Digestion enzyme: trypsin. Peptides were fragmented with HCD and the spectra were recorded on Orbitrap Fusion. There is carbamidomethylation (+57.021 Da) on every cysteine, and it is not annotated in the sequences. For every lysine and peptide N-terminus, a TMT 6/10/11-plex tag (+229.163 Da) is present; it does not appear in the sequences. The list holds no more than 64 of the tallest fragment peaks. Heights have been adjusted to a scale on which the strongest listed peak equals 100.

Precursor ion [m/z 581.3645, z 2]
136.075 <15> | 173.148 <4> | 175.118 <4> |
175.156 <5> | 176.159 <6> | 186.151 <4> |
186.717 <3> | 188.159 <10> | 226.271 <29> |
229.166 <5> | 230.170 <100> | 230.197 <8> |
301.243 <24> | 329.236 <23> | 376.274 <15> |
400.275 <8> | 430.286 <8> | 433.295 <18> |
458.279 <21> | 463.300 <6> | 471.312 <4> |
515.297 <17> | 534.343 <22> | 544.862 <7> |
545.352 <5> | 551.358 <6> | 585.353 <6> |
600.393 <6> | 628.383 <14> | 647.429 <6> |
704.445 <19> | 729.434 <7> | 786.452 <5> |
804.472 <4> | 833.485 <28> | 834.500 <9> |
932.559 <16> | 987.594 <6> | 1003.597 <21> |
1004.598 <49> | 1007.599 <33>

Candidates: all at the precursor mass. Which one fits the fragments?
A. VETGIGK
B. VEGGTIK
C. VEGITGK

C - VEGITGK.

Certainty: almost certain
Peak annotations:
whole tag: 230.170
y6: 833.485
a1: 301.243
b1: 329.236
y3: 534.343
b2: 458.279
y5: 704.445
y2: 433.295
b3: 515.297
y1: 376.274
b4: 628.383
a2: 430.286
b5: 729.434
y4: 647.429
b6: 786.452